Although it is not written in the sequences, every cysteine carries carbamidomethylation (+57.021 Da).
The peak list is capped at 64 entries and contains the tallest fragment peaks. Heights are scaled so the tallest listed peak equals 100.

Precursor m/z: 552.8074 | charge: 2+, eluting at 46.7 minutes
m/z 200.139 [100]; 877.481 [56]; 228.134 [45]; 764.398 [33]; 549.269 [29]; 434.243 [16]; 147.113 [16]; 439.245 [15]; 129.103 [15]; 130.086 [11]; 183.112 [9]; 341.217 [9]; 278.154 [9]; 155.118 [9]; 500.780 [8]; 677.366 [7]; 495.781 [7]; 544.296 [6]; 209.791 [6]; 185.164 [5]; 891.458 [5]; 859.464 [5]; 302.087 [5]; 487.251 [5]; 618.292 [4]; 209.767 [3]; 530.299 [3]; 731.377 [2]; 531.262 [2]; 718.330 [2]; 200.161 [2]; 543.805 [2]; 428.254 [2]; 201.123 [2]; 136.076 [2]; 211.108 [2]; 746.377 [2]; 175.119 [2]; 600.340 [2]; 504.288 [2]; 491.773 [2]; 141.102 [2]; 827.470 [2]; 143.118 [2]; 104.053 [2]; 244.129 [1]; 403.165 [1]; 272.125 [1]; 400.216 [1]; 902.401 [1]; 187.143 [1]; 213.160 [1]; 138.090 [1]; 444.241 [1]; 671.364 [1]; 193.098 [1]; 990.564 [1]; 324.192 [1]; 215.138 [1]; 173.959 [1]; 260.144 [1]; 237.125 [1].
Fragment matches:
m/z 147.113: y1 +K
m/z 278.154: y2 +M
m/z 434.243: y4 +GV
m/z 549.269: y5 +N(deam)
m/z 677.366: y6 +K
m/z 764.398: y7 +S
m/z 877.481: y8 +L
m/z 439.245: y8++
m/z 990.564: y9 +I
m/z 495.781: y9++
m/z 228.134: b2 +NI
m/z 341.217: b3 +L
m/z 428.254: b4 +S
m/z 671.364: b6 +KN(deam)
m/z 827.470: b8 +GV
m/z 129.103: y1-H2O
m/z 130.086: y1-NH3
m/z 260.144: y2-H2O
m/z 746.377: y7-H2O
m/z 859.464: y8-H2O
m/z 211.108: b2-NH3
m/z 324.192: b3-NH3
m/z 200.139: a2
m/z 543.805: precursor-H2O++
m/z 544.296: precursor-NH3++
m/z 183.112: int(LS-H2O)
m/z 201.123: int(LS)
m/z 244.129: int(KN(deam))
m/z 272.125: int(N(deam)GV)
m/z 400.216: int(KN(deam)GV)
m/z 403.165: int(N(deam)GVM)
m/z 104.053: M immonium
Interpretation: NILSKN(deam)GVMK
Chance of being right: 99%
Other candidates: none in contention
Mods: deamidation on N6
Elemental formula: C47H85N13O15S
Theoretical neutral mass: 1103.6009 Da
Matched intensity: 83%
Backbone bonds with an ion: 8 of 9
Species: Liquorilactobacillus hordei
Order not shown by the fragments: G7-V8

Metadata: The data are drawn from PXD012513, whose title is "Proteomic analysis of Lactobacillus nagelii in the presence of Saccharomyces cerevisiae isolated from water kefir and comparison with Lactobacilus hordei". Experimental condition: organism: Liquorilactobacillus hordei; strain: TMW 1.1822; material: whole culture cells; treatment: none (single culture); time: 10 hour; medium: water kefir medium. Proteins were cut into peptides with trypsin. Fragmentation by HCD; spectra measured on Q Exactive HF.